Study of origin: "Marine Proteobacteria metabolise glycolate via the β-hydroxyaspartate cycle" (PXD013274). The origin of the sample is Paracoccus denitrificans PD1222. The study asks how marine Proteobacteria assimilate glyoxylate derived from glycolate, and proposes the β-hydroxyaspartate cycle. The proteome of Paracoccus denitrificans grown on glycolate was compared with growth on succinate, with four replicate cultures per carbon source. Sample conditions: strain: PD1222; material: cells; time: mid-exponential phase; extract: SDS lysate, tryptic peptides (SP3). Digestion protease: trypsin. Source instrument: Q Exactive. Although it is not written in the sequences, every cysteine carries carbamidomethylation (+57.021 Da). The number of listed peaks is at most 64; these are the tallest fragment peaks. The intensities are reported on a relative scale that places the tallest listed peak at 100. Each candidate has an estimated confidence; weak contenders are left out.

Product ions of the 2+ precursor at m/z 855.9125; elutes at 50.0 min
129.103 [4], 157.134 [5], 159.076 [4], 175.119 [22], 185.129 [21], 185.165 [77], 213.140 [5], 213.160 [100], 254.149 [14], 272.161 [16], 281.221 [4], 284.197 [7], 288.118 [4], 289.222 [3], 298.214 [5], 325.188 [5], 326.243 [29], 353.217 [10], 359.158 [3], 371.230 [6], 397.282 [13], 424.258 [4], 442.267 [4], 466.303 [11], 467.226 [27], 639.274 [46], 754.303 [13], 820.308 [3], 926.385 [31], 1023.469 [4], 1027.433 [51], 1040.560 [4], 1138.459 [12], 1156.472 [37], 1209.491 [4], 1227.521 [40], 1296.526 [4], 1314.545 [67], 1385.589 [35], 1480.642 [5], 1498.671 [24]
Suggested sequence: LVLASAETATDGDYER, near certain, 99%
Mods: none | Formula: C72H115N19O29 | Calculated mass: 1709.8108 Da | Bond coverage: 11 of 15 | Organism: Paracoccus denitrificans | Order taken from the database: L1-V2, A9-T10, G12-D13, Y14-E15
Identified fragments:
  157.134 internal LA-CO
  159.076 internal AS
  175.119 y1
  185.129 internal LA
  185.165 a2
  213.160 b2
  254.149 internal LAS-H2O
  272.161 internal LAS
  284.197 internal VLA
  288.118 internal SAE
  326.243 b3
  359.158 internal ASAE
  371.230 internal VLAS
  397.282 b4
  466.303 b5-H2O
  467.226 y3
  639.274 y5
  754.303 y6
  926.385 y8
  1027.433 y9
  1138.459 y10-H2O
  1156.472 y10
  1209.491 y11-H2O
  1227.521 y11
  1296.526 y12-H2O
  1314.545 y12
  1385.589 y13
  1480.642 y14-H2O
  1498.671 y14